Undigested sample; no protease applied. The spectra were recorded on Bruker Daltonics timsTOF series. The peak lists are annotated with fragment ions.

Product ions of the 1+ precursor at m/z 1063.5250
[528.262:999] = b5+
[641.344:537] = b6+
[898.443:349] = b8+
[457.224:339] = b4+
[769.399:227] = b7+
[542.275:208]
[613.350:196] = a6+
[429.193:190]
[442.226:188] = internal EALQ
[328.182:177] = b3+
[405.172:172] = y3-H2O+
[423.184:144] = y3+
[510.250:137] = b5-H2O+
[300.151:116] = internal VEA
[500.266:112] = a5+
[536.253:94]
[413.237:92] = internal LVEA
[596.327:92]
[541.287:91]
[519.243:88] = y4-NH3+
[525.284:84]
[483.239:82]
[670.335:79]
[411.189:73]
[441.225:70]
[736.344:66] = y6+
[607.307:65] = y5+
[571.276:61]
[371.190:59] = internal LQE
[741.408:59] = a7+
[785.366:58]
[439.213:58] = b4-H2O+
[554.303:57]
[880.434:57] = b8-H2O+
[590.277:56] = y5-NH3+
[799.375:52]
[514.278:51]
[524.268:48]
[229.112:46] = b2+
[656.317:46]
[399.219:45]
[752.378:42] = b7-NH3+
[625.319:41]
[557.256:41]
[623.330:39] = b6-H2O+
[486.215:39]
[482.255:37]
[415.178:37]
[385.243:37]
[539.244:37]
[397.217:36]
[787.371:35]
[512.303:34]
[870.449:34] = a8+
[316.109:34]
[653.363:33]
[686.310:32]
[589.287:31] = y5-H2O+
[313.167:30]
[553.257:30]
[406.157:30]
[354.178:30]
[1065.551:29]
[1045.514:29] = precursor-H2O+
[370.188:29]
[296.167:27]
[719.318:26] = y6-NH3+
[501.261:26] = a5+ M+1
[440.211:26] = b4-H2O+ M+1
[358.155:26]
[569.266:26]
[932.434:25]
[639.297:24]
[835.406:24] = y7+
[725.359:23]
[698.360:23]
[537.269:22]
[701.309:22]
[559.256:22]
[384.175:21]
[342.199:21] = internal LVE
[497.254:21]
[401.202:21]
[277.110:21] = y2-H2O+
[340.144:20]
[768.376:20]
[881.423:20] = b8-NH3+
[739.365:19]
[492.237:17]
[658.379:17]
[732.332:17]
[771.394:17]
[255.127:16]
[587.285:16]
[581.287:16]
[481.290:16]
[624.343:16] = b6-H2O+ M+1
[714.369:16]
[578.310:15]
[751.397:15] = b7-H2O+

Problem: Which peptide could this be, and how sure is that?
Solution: DLVEALQEF
Confidence in the match: 99%

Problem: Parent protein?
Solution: Heterogeneous nuclear ribonucleoprotein L (HNRNPL, P14866), residues 117 to 125.